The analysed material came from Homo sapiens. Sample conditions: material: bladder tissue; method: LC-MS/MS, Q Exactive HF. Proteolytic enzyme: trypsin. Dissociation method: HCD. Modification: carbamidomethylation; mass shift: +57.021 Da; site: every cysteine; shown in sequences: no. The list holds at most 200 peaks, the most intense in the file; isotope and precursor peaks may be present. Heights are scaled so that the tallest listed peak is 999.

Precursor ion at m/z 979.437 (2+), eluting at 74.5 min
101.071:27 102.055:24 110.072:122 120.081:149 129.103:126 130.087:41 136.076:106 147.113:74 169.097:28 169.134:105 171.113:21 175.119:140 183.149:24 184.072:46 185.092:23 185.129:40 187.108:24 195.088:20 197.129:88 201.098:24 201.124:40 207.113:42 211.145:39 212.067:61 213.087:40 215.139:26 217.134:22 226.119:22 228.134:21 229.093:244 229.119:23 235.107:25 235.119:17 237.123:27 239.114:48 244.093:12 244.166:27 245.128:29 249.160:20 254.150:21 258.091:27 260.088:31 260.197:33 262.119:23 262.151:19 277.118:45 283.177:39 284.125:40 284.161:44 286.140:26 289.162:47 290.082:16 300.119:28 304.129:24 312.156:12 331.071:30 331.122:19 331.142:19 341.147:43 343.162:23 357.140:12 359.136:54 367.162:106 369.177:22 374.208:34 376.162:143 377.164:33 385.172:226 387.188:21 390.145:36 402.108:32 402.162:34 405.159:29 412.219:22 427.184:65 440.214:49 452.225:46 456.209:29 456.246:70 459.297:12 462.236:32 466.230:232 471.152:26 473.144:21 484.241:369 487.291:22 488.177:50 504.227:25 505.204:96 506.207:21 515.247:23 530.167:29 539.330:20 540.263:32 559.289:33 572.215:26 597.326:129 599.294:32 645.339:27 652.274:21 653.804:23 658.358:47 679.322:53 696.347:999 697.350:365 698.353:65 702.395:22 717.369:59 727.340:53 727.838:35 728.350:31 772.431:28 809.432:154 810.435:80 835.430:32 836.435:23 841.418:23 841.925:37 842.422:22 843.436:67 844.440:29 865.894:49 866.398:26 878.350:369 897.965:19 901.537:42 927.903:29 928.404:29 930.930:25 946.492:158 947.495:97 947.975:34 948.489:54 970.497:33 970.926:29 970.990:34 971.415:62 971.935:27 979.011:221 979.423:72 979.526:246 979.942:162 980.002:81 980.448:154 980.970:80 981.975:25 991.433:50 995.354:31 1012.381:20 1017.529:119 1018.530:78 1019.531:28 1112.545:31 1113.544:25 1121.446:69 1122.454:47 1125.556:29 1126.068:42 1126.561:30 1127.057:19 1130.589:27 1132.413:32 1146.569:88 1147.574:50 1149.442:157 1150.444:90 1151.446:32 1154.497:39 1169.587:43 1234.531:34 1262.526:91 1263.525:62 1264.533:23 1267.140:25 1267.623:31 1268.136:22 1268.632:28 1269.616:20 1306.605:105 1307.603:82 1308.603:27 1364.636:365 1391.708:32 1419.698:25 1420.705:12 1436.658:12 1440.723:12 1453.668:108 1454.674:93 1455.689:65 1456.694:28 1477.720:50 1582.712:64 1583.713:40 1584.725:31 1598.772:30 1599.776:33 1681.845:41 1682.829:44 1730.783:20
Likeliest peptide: NNFEFCEAHIPFYNR (confident)
PTMs: only the fixed ones | Molecular formula: C89H120N24O25S | Monoisotopic mass: 1956.8577 Da | Explained intensity: 45% | Precursor neutral mass: 1956.859 Da
Assignments: 696.35 [y(5)], 697.35 [y(5) isotope], 229.09 [b(2)], 946.49 [y(7)], 1149.44 [b(9)], 809.43 [y(6)], 120.08 [Imm-F], 376.16 [b(3)], 175.12 [y(1)], 110.07 [Imm-H], 1017.53 [y(8)], 1453.67 [y(11)], 136.08 [Imm-Y], 1306.61 [y(10)], 947.50 [y(7) isotope], 505.20 [b(4)], 1454.67 [y(11) isotope], 1262.53 [b(10)], 1150.44 [b(9) isotope], 1146.57 [y(9)], 1307.60 [y(10) isotope], 810.44 [y(6) isotope], 1018.53 [y(8) isotope], 1121.45 [a(9)], 1455.69 [y(11) 2nd isotope], 698.35 [y(5) 2nd isotope], 1582.71 [y(12)], 1263.53 [b(10) isotope], 212.07 [b(2)-17], 359.14 [b(3)-17], 948.49 [y(7) 2nd isotope], 679.32 [y(5)-17], 727.34 [y(11)^2+], 488.18 [b(4)-17], 1147.57 [y(9) isotope], 1122.45 [a(9) isotope], 289.16 [y(2)], 452.23 [y(3)], 277.12 [int FE], 1583.71 [y(12) isotope], 211.15 [int IP], 727.84 [y(11)^2+ isotope], 1234.53 [a(10)], 377.16 [b(3) isotope], 599.29 [y(4)], 1132.41 [b(9)-17], 1151.45 [b(9) 2nd isotope], 1584.73 [y(12) 2nd isotope], 995.35 [b(8)-17], 970.93 [p-17^2+], 245.13 [int PF], 1019.53 [y(8) 2nd isotope], 1456.69 [y(11) 3rd isotope], 1308.60 [y(10) 2nd isotope], 102.06 [Imm-E], 201.10 [a(2)], 183.15 [int IP-28], 653.80 [y(10)^2+], 262.12 [int NF], 1264.53 [b(10) 2nd isotope], 217.13 [int PF-28], 652.27 [b(5)], 506.21 [b(4) isotope], 1012.38 [b(8)], 290.08 [int CE]